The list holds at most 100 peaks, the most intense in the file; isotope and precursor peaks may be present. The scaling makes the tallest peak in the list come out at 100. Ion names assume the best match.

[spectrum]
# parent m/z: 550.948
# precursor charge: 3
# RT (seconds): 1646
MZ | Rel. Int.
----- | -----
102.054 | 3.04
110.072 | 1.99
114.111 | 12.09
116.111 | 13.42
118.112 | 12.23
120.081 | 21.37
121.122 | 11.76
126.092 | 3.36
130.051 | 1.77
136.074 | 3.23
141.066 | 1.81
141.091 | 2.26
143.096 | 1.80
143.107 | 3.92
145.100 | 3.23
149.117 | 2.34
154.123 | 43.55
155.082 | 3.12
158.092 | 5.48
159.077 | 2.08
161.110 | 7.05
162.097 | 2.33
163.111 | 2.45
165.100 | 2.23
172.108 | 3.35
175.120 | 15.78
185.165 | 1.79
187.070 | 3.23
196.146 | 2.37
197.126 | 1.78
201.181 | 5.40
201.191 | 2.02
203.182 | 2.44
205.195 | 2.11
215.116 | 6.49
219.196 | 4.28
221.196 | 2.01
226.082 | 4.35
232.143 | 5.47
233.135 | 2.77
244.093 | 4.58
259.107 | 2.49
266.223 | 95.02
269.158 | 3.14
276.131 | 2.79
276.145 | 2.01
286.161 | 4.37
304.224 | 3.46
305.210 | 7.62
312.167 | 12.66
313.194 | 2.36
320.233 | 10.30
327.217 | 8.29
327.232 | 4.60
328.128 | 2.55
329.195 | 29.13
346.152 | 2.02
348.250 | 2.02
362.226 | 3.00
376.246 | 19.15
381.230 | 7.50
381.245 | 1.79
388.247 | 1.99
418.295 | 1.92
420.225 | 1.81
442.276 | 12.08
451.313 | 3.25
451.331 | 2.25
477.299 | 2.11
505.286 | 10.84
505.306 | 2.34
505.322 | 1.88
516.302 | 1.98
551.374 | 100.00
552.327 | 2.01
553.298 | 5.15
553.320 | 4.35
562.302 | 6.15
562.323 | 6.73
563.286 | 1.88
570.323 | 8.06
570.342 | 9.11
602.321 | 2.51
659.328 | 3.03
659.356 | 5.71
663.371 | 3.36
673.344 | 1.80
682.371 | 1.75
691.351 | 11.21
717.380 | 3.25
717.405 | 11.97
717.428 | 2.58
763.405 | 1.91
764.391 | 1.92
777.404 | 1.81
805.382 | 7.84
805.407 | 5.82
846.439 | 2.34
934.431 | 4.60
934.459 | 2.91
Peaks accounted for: imm. E = 102.054 | tag reporter = 114.111 | tag reporter = 116.111 | tag reporter = 118.112 | tag reporter = 121.122 | y1-NH3 = 158.092 | y3^2 = 165.100 | y1 = 175.120 | y2-NH3 = 215.116 | y2 = 232.143 | intact tag = 305.210 | y3-NH3 = 312.167 | y3 = 329.195 | a1 = 348.250 | b1 = 376.246 | y4 = 442.276 | a2 = 477.299 | b2 = 505.286 | y5-NH3 = 553.320 | b3 = 562.323 | y5 = 570.342 | b4-H2O = 673.344 | b4 = 691.351 | y6 = 717.405 | a5 = 777.404 | b5 = 805.407 | y7 = 846.439 | b6 = 934.431
Match: (+304.21)-AEGENEFQIPGR
Confidence: near certain, 99%
Modifications: an iTRAQ 8-plex tag on the N-terminus; Monoisotopic mass: 1649.8316 Da; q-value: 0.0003; Species: Felis catus; Measured neutral mass: 1649.822 Da; Residues whose order the peaks leave open: none

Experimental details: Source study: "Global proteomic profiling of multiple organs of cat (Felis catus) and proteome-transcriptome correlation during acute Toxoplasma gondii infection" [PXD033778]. Organism of origin: Felis catus. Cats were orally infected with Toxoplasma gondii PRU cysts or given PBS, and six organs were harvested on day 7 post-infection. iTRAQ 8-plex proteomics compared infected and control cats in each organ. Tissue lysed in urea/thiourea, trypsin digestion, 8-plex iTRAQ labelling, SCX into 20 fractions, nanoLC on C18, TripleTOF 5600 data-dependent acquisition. Sample conditions: time: 7 days post-infection. enzyme=trypsin. Measurements were performed with TripleTOF 5600 as the instrument.